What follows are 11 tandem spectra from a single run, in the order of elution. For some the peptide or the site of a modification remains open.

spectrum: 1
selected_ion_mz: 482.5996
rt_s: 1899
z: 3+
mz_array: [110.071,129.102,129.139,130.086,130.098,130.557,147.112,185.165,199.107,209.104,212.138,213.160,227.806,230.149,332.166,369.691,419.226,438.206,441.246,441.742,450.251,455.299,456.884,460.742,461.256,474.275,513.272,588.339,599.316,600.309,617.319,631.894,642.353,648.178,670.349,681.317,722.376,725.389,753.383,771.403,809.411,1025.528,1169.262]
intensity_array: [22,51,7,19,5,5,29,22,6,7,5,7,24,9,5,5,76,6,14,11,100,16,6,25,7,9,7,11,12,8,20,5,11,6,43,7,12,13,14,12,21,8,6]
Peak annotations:
147.11 → y1
588.34 → y6
725.39 → y7
1025.53 → y10
513.27 → y10^2+
617.32 → y12^2+
213.16 → b2
129.10 → y1-H2O
130.09 → y1-NH3
230.15 → y2-H2O
185.17 → a2
438.21 → int. HGKD
110.07 → immonium H
Match: VIAHGKDHPTAATK (good, 90%)
Elemental formula: C63H104N20O19
Precursor error: -1.2 ppm
Bonds covered: 5 of 13
Residues whose order the peaks leave open: V1-I2, A3-H4, G5-D7, P9-T13

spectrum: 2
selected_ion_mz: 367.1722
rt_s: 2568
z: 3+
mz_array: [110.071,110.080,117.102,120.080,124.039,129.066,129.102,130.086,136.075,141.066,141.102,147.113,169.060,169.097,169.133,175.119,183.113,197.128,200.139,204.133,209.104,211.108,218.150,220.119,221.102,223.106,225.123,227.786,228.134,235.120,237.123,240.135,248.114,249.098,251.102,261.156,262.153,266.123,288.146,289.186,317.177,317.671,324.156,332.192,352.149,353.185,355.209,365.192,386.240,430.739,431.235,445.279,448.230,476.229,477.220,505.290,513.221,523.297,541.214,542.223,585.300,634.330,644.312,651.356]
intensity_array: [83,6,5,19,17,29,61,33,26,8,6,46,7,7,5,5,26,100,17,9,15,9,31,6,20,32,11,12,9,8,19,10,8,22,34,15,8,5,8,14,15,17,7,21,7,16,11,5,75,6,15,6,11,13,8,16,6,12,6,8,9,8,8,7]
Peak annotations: none made
Match: no peptide assigned

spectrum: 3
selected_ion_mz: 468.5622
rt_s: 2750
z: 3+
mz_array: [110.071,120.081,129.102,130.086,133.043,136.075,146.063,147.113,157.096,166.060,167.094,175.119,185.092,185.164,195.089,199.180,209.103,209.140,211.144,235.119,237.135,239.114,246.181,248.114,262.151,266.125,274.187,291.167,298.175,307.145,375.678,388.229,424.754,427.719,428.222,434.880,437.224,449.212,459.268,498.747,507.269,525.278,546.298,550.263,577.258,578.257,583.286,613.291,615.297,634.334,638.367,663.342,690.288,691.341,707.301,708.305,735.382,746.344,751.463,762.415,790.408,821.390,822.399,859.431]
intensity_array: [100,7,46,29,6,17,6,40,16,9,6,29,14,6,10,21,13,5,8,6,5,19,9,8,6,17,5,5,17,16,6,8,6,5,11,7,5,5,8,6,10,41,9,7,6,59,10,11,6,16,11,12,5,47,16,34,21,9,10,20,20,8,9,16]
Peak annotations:
147.11 → y1
307.15 → y2
583.29 → y9^2+
434.88 → y10^3+
239.11 → b2
129.10 → y1-H2O
130.09 → y1-NH3
110.07 → immonium H
133.04 → immonium C(cam)
136.08 → immonium Y
Match: THLVDRPYDC(+57.02)K (tentative, 40%)

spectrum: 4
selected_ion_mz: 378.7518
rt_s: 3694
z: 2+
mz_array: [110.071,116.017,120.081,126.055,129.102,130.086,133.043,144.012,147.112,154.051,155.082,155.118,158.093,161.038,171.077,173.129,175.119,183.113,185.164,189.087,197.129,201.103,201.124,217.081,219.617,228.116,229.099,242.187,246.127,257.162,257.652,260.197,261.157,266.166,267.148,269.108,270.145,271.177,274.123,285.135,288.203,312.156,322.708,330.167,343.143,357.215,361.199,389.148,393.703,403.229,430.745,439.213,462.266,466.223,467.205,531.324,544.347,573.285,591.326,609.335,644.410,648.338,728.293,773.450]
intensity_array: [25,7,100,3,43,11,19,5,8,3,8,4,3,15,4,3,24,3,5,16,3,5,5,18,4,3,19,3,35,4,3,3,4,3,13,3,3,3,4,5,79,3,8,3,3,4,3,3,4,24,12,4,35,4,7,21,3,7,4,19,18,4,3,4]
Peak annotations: none made
Match: no peptide assigned

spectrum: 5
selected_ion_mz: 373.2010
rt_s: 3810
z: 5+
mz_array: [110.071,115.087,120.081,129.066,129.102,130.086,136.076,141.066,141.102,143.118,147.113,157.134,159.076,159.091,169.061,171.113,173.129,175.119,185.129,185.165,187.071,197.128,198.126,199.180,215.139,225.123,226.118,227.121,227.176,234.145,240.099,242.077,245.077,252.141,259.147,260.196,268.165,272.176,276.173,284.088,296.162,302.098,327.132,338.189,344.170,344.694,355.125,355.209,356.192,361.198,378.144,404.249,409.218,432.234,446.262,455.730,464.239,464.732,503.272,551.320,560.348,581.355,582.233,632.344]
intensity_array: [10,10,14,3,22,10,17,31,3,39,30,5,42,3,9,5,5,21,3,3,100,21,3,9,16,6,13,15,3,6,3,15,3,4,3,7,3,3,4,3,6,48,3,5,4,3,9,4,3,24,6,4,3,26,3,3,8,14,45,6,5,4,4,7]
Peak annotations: none made
Match: unidentified

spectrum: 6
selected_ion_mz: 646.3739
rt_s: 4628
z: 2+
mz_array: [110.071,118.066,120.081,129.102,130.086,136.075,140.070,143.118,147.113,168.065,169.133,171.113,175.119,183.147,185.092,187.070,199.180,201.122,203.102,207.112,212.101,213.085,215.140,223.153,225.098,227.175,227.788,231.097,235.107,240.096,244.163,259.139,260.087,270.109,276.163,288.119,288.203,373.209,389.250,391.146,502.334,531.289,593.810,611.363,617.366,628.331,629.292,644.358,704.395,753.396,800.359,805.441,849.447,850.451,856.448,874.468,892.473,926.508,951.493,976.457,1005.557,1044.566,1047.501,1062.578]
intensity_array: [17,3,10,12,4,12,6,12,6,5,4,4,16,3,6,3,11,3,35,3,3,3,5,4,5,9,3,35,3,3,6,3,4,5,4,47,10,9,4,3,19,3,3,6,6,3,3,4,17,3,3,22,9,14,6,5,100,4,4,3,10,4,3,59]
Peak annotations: none made
Match: no reliable match
Part of the spectrum fits: TEGISTSDIITR, charge 2, m/z 646.84; its peaks: y1 175.12, b2 231.10, b3 288.12, y3 389.25, y4 502.33, y5 617.37, y6 704.40, y7 805.44, y8 892.47, y9 1005.56, y10 1062.58

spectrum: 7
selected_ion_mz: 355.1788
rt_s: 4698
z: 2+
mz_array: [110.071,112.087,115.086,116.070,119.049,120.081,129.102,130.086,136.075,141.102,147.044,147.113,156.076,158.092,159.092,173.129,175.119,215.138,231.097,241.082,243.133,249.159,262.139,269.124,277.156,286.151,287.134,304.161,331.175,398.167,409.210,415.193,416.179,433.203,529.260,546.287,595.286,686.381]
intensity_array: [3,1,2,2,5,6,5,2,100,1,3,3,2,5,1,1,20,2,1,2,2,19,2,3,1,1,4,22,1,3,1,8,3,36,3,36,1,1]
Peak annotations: none made
Match: no peptide assigned

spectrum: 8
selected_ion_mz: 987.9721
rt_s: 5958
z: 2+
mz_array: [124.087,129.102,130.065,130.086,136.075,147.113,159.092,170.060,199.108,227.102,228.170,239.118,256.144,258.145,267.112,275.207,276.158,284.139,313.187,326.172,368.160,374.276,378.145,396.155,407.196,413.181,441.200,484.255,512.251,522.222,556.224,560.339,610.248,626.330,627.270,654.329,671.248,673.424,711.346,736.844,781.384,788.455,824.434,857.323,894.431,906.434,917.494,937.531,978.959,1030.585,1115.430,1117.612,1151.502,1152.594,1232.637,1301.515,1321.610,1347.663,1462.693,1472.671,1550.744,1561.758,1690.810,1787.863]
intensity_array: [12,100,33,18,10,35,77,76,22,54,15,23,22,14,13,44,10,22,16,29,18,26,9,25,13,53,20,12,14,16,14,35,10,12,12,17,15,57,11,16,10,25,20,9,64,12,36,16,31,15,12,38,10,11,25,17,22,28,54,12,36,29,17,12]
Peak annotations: none made
Match: no reliable match

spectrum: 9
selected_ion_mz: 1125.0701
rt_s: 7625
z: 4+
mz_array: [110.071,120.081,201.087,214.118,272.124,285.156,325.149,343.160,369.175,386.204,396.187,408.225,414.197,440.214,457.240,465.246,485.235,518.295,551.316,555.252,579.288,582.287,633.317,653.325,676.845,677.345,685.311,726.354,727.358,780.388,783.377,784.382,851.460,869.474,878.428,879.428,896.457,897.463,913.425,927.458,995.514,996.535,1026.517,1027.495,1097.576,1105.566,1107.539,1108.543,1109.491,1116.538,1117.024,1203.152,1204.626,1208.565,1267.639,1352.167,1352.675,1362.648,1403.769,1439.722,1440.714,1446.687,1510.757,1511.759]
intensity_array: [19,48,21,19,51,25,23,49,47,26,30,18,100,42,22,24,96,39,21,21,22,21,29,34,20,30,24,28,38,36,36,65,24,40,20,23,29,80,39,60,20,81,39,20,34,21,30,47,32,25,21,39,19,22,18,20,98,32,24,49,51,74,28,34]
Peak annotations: none made
Match: none found

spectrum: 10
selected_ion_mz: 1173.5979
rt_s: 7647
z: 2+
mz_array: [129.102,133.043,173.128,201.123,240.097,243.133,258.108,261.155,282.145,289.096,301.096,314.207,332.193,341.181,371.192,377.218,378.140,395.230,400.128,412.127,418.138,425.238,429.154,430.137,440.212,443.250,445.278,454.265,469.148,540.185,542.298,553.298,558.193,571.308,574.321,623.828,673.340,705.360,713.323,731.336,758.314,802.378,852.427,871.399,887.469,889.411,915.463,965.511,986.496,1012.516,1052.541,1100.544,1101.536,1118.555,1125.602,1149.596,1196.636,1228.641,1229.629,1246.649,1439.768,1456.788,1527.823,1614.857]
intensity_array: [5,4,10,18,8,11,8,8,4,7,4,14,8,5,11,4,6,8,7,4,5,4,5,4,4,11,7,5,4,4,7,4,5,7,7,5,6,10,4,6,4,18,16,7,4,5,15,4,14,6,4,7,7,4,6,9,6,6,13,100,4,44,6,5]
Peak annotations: none made
Match: no confident match

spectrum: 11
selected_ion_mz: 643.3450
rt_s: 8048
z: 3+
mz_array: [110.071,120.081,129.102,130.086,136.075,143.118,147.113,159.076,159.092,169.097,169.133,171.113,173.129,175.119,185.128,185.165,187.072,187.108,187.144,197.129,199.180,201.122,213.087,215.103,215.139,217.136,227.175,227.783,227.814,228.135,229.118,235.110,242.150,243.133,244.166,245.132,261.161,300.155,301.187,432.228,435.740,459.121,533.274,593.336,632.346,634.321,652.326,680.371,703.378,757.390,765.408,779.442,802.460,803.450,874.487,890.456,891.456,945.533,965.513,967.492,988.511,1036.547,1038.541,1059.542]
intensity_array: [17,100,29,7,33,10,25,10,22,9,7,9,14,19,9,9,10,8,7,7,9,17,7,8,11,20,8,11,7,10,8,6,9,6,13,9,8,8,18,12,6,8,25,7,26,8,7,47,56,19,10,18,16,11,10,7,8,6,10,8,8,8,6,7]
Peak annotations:
147.11 → y1
680.37 → y12^2+
228.14 → b3
891.46 → b18^2+
129.10 → y1-H2O
130.09 → y1-NH3
765.41 → b16-H2O^2+
120.08 → immonium F
Match: GAVLNGGPPSTRITPEFSK (tentative, 45%)

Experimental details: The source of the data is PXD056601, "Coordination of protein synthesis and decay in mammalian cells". Derived from Mus musculus. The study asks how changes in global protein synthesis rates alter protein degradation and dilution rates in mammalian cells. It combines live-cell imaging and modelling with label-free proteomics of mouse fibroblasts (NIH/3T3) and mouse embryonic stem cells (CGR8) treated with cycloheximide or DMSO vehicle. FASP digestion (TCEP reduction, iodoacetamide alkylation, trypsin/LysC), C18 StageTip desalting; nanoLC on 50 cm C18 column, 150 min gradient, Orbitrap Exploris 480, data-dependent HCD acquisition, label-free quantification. Protease used: trypsin. The peptide ions were fragmented by HCD; the mass spectrometer was Orbitrap Exploris 480.